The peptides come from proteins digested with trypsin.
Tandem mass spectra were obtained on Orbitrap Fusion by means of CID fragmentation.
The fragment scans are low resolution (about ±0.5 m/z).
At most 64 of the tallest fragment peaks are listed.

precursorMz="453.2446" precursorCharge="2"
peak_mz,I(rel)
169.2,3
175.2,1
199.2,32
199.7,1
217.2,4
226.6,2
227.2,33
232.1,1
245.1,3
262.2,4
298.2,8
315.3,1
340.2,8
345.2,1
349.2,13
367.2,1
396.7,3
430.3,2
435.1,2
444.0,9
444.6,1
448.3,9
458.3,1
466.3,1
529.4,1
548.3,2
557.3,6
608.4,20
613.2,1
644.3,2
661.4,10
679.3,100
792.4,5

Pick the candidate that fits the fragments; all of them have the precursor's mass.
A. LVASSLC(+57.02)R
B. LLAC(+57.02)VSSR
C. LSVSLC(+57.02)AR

B, sequence LLAC(+57.02)VSSR.

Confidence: confident
Annotation: y1 (175.2); a2 (199.2); b2 (227.2); y2-NH3 (245.1); y2 (262.2); b3 (298.2); y6²⁺ (340.2); y3 (349.2); y7²⁺ (396.7); precursor-H2O²⁺ (444.0); y4 (448.3); b4 (458.3); b5 (557.3); y5 (608.4); b6 (644.3); y6-H2O (661.4); y6 (679.3); y7 (792.4)